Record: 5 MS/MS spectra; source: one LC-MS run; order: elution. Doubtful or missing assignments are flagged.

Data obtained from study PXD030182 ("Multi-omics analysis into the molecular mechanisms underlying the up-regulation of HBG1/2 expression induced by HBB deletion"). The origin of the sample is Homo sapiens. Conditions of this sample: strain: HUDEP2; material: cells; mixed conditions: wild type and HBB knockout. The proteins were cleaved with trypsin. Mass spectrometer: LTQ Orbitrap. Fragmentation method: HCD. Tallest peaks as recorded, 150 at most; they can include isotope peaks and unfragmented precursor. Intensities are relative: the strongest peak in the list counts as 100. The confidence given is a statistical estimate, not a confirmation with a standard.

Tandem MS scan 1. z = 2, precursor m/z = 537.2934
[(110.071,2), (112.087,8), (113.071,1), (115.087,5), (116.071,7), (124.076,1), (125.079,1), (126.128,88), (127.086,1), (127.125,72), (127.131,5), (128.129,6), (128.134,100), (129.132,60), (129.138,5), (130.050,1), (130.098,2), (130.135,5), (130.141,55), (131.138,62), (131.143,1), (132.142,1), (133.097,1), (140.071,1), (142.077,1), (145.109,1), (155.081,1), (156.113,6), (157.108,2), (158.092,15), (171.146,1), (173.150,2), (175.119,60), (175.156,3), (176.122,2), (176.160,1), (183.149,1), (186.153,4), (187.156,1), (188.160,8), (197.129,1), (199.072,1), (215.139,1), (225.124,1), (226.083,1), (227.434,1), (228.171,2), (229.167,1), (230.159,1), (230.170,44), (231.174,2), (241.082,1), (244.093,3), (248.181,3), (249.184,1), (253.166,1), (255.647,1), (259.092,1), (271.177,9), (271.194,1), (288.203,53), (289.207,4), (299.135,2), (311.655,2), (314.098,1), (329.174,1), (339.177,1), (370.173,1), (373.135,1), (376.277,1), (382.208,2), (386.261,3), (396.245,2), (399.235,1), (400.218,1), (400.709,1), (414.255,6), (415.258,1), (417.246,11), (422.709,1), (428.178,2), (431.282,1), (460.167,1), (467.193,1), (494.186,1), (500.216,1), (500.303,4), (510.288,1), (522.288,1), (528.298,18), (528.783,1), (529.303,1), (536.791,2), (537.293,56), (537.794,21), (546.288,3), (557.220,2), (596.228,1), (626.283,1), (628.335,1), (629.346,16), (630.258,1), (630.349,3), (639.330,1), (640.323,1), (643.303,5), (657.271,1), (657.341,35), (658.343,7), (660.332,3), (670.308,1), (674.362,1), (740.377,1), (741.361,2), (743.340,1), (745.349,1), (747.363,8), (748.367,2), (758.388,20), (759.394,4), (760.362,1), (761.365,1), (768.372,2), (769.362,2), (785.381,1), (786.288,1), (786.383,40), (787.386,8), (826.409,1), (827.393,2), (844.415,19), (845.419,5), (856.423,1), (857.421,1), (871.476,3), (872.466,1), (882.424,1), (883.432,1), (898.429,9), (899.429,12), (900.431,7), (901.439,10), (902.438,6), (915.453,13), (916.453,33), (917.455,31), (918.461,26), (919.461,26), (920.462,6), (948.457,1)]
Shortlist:
1) (tmt)-PSNEELR (almost certain)
Molecular formula: C42[13C]4H77N12[15N]O16
Precursor error: +0.6 ppm
Ion assignments:
112.087,R-17 immonium
126.128,tag reporter
127.125,tag reporter
127.131,tag reporter
128.129,tag reporter
128.134,tag reporter
129.132,tag reporter
129.138,tag reporter
130.135,tag reporter
130.141,tag reporter
131.138,tag reporter
131.143,tag reporter
132.142,tag reporter M+1
157.108,y1-18
158.092,y1-17
175.119,y1
176.122,y1 M+1
226.083,int NE-18
230.170,intact tag
231.174,intact tag M+1
241.082,int EE-18
244.093,int NE
259.092,int EE
271.177,y2-17
288.203,y2
289.207,y2 M+1
373.135,int NEE
386.261,a2
396.245,b2-18
399.235,y3-18
400.218,y3-17
414.255,b2
415.258,b2 M+1
417.246,y3
460.167,int SNEE
500.303,a3
510.288,b3-18
528.298,b3
528.783,prec-17^2+
529.303,b3 M+1
537.293,prec^2+
537.794,prec^2+ M+1
546.288,y4
629.346,a4
630.349,a4 M+1
639.330,b4-18
643.303,y5-17
657.341,b4
658.343,b4 M+1
660.332,y5
747.363,y6
748.367,y6 M+1
758.388,a5
759.394,a5 M+1
768.372,b5-18
769.362,b5-17
786.383,b5
787.386,b5 M+1

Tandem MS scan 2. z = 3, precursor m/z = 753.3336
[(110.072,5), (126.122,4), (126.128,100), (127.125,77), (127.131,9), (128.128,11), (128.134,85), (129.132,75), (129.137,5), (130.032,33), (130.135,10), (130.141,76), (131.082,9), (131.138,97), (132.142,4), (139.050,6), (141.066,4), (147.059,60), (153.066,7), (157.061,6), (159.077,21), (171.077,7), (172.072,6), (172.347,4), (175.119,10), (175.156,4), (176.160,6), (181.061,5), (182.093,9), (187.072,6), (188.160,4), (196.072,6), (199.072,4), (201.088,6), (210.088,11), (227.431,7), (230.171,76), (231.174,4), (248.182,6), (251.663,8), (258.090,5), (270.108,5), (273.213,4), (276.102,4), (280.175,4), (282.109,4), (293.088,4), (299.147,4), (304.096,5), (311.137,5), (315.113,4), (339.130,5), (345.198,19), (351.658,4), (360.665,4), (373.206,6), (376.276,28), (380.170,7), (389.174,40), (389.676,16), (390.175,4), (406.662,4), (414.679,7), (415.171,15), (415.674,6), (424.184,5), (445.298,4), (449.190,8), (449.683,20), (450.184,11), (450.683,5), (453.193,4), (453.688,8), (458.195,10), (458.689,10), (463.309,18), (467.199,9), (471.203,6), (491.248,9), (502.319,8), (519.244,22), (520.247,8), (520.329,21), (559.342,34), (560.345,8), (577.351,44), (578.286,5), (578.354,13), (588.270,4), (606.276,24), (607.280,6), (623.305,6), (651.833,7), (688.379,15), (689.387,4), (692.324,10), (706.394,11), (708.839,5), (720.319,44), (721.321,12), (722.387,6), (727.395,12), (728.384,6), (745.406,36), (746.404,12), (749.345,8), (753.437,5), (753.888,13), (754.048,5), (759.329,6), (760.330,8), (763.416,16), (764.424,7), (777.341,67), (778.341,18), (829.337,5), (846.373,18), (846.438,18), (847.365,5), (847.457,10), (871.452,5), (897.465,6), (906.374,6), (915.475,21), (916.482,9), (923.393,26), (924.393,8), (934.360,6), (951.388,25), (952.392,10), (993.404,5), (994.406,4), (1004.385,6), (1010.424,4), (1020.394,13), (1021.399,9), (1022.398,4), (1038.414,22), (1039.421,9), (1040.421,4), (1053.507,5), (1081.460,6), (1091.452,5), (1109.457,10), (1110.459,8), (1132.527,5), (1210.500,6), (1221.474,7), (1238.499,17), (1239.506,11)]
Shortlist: none found

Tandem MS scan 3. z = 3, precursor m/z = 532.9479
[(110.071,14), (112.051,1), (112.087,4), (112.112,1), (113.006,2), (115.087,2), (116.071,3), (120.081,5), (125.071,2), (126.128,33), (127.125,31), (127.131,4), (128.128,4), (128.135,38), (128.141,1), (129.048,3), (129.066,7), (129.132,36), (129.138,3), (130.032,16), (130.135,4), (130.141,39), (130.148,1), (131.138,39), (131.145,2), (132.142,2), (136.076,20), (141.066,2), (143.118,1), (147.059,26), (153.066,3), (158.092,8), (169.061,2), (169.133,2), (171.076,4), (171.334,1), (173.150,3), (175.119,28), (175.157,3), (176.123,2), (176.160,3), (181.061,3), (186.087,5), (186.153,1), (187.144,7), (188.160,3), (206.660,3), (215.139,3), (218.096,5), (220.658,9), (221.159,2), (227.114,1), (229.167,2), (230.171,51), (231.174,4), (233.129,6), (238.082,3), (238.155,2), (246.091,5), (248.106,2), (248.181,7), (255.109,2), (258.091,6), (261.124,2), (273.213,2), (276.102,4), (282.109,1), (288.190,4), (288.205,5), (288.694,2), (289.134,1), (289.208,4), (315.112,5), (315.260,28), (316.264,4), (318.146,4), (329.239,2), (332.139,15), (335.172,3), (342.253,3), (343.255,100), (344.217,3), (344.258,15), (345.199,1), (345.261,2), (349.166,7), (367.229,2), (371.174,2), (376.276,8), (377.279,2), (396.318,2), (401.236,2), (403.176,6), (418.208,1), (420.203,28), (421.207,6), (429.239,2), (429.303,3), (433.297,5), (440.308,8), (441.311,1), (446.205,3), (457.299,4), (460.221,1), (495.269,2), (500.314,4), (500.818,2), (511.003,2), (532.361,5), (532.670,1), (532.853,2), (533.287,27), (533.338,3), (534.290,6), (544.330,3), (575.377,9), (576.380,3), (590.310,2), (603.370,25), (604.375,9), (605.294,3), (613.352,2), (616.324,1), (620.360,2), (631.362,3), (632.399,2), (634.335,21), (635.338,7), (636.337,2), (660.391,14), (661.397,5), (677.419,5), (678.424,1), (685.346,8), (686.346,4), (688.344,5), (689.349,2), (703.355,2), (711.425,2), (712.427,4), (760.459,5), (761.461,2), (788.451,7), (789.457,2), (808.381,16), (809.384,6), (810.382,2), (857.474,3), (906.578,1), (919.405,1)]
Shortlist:
1) [+229.1629]-IPYGQC[+71.0371]TIAC[+71.0371]R picked at isotope +1 (highly likely)
Ion assignments:
112.087,R-17 immonium
126.128,tag reporter
127.125,tag reporter
127.131,tag reporter
128.128,tag reporter
128.135,tag reporter
128.141,tag reporter
129.132,tag reporter
129.138,tag reporter
130.135,tag reporter
130.141,tag reporter
130.148,tag reporter
131.138,tag reporter
131.145,tag reporter
132.142,tag reporter M+1
136.076,Y immonium
158.092,y1-17
175.119,y1
176.123,y1 M+1
186.087,int GQ
187.144,int TI-28
215.139,int TI
218.096,int AC[+71.0371]-28
230.171,intact tag
231.174,intact tag M+1
233.129,int PY-28
246.091,int AC[+71.0371]
248.106,int C[+71.0371]T-28
258.091,int C[+71.0371]T-18
261.124,int PY
276.102,int C[+71.0371]T
315.260,a1
316.264,a1 M+1
318.146,int PYG
332.139,y2-17
343.255,b1
344.258,b1 M+1
345.261,b1 M+2
349.166,y2
403.176,y3-17
420.203,y3
421.207,y3 M+1
440.308,b2
441.311,b2 M+1
446.205,int PYGQ
460.221,int C[+71.0371]TIA
575.377,a3
576.380,a3 M+1
603.370,b3
604.375,b3 M+1
616.324,y5-18
632.399,a4
634.335,y5
635.338,y5 M+1
636.337,y5 M+2
660.391,b4
661.397,b4 M+1
760.459,a5
761.461,a5 M+1
788.451,b5
789.457,b5 M+1
808.381,y6
809.384,y6 M+1
810.382,y6 M+2
919.405,y7-17

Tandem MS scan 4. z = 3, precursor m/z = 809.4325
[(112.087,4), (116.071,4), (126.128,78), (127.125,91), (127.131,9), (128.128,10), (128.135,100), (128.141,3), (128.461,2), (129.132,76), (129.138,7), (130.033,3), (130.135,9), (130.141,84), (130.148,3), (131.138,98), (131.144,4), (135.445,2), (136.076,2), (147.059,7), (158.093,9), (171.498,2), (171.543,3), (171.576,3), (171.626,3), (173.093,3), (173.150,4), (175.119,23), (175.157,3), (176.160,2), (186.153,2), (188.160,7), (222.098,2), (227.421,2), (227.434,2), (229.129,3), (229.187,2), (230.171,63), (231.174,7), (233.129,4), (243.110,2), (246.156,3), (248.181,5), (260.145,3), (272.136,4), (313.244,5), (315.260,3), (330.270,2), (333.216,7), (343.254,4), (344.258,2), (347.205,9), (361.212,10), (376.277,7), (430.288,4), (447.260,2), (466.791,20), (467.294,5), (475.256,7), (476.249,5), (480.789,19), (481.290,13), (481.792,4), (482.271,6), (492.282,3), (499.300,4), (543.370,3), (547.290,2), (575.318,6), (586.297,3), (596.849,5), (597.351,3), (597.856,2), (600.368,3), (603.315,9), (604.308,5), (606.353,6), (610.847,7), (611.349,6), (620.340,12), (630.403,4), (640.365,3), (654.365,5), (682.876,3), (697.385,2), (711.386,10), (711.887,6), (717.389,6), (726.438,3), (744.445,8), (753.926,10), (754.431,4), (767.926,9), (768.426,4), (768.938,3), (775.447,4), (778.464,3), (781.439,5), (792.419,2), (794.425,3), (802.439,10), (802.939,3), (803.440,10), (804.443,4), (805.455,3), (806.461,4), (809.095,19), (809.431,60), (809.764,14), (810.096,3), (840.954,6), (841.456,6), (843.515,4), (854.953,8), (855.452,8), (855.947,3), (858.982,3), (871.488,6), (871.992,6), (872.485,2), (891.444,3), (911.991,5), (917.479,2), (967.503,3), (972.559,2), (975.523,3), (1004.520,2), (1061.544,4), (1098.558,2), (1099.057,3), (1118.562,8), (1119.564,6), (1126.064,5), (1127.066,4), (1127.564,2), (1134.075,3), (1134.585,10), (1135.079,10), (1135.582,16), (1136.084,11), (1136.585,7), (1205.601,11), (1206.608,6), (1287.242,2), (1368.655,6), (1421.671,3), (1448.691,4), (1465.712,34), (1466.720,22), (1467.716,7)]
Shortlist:
1) [+229.1629]-MNQK[+229.1629]PYSGGLC[+71.0371]LQETAR picked at isotope +1 (highly likely)
Ion assignments:
112.087,R-17 immonium
126.128,tag reporter
127.125,tag reporter
127.131,tag reporter
128.128,tag reporter
128.135,tag reporter
128.141,tag reporter
129.132,tag reporter
129.138,tag reporter
130.135,tag reporter
130.141,tag reporter
130.148,tag reporter
131.138,tag reporter
131.144,tag reporter
136.076,Y immonium
158.093,y1-17
173.093,int TA
175.119,y1
229.129,y2-17
230.171,intact tag
231.174,intact tag M+1
243.110,int NQ
246.156,y2
333.216,a1
347.205,y3
361.212,b1
447.260,a2
475.256,b2
476.249,y4
480.789,b4^2+
481.290,b4^2+ M+1
481.792,b4^2+ M+2
575.318,a3
600.368,int NQK[+229.1629]
603.315,b3
604.308,y5
610.847,b6^2+
611.349,b6^2+ M+1
654.365,b7^2+
682.876,b8^2+
711.386,b9^2+
711.887,b9^2+ M+1
717.389,y6
767.926,b10^2+
768.426,b10^2+ M+1
809.095,prec^3+
809.431,prec^3+ M+1
809.764,prec^3+ M+2
810.096,prec^3+ M+3
854.953,b11^2+
855.452,b11^2+ M+1
855.947,b11^2+ M+2
891.444,y7
911.991,y14^2+
967.503,y15-17^2+
975.523,b13^2+
1004.520,y8
1061.544,y9
1118.562,y10
1119.564,y10 M+1
1205.601,y11
1206.608,y11 M+1
1368.655,y12
1448.691,y13-17
1465.712,y13
1466.720,y13 M+1
1467.716,y13 M+2

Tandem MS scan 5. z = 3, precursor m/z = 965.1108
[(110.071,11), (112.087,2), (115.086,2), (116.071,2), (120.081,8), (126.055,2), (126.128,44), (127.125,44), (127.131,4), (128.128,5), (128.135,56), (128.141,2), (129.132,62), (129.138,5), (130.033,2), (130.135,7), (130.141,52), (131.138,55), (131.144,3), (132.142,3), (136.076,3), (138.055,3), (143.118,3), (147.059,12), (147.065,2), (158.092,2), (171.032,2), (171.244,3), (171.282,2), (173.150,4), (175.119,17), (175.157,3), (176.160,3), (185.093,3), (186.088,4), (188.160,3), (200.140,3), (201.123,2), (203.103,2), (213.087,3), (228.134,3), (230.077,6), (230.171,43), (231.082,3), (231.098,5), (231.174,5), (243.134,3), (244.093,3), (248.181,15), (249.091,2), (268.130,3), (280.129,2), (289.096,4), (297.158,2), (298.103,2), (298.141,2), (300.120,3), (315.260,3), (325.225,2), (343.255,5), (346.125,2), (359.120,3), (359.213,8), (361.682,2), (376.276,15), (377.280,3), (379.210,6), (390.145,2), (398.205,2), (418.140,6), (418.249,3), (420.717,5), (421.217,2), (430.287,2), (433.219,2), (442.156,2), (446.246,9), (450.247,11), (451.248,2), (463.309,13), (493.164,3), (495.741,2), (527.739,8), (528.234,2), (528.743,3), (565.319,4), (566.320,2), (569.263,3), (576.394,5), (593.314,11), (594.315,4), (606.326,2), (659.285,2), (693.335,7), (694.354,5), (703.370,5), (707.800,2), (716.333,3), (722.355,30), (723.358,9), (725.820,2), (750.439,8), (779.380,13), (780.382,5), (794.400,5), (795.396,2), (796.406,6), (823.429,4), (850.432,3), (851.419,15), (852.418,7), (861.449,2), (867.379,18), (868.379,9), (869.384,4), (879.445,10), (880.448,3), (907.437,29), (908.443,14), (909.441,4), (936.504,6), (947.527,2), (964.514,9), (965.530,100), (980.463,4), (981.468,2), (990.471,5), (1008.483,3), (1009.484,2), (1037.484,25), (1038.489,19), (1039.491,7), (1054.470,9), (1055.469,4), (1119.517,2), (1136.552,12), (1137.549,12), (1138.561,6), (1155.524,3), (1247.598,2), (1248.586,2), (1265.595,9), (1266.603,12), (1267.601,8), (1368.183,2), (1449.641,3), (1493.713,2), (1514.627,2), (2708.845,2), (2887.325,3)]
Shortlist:
1) [+229.1629]-ESFEGQM[+15.9949]TEDNIEVGIC[+71.0371]NEAGFR picked at isotope +2 (highly likely)
Ion assignments:
112.087,R-17 immonium
120.081,F immonium
126.128,tag reporter
127.125,tag reporter
127.131,tag reporter
128.128,tag reporter
128.135,tag reporter
128.141,tag reporter
129.132,tag reporter
129.138,tag reporter
130.135,tag reporter
130.141,tag reporter
131.138,tag reporter
131.144,tag reporter
132.142,tag reporter M+1
158.092,y1-17
175.119,y1
186.088,int GQ
200.140,int NI-28
203.103,int TE-28
213.087,int TE-18
228.134,int NI
230.077,int DN
230.171,intact tag
231.082,int M[+15.9949]T-18
231.098,int TE
231.174,intact tag M+1
243.134,int IE
244.093,int NE
249.091,int M[+15.9949]T
289.096,int C[+71.0371]N
346.125,int TED
359.120,int EDN
359.213,b1
379.210,y3
418.140,int C[+71.0371]NE
418.249,a2
433.219,y4-17
446.246,b2
450.247,y4
451.248,y4 M+1
493.164,int M[+15.9949]TED
565.319,a3
566.320,a3 M+1
593.314,b3
594.315,b3 M+1
693.335,y6
722.355,b4
723.358,b4 M+1
779.380,b5
780.382,b5 M+1
867.379,y7
868.379,y7 M+1
869.384,y7 M+2
879.445,a6
880.448,a6 M+1
907.437,b6
908.443,b6 M+1
909.441,b6 M+2
980.463,y8
981.468,y8 M+1
990.471,b7-64
1037.484,y9
1038.489,y9 M+1
1039.491,y9 M+2
1054.470,b7
1055.469,b7 M+1
1119.517,y10-17
1136.552,y10
1137.549,y10 M+1
1138.561,y10 M+2
1155.524,b8
1265.595,y11
1266.603,y11 M+1
1267.601,y11 M+2
1449.641,b11-64